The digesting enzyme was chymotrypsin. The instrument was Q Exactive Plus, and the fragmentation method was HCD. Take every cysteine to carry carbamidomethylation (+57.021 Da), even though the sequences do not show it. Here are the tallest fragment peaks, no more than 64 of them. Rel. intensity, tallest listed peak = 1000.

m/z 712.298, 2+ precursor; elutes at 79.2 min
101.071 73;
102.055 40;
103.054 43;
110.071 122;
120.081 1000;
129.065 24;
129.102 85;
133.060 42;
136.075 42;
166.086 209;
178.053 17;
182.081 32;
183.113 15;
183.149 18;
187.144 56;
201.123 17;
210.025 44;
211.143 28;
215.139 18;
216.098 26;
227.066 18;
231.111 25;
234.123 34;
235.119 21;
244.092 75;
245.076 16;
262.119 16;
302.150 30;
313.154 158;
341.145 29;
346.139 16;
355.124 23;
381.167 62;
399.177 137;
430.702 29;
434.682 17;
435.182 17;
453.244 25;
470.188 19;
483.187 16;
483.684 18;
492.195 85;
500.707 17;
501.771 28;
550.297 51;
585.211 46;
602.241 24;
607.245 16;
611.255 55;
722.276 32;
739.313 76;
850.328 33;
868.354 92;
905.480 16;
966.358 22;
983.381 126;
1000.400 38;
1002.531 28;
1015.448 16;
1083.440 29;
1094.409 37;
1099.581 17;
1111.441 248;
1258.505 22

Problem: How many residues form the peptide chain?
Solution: Peptide length = 11 residues.

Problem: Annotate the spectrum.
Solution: 166.086 = y1 +F | 313.154 = y2 +F | 262.119 = b2 +NF | 399.177 = b3 +H | 611.255 = b5 +PD | 739.313 = b6 +Q | 868.354 = b7 +E | 434.682 = b7++ | 983.381 = b8 +D | 492.195 = b8++ | 1111.441 = b9 +Q | 1258.505 = b10 +F | 381.167 = b3-H2O | 966.358 = b8-NH3 | 483.187 = b8-H2O++ | 483.684 = b8-NH3++ | 1094.409 = b9-NH3 | 234.123 = a2 | 1083.440 = a9 | 216.098 = DQ-CO internal | 227.066 = ED-H2O internal | 235.119 = HP internal | 244.092 = DQ internal | 245.076 = ED internal | 341.145 = PDQ internal | 470.188 = PDQE internal | 585.211 = PDQED internal | 101.071 = imm Q | 102.055 = imm E | 110.071 = imm H | 120.081 = imm F | 435.182 = b7++ iso1

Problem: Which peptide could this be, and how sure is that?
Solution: NFHPDQEDQFF, 99%

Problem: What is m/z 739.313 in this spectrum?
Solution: m/z 739.313 is labelled b6, which refers to the first 6 residues (NFHPDQ), charge 1+.

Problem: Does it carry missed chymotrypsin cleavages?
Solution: Missed sites: 2, after F2 and F10.

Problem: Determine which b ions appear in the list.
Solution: b2, b3, b5, b6, b7, b8, b9 and b10.

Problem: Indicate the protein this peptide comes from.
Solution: FAST kinase domain-containing protein 4 (TBRG4, Q969Z0), residues 380 to 390.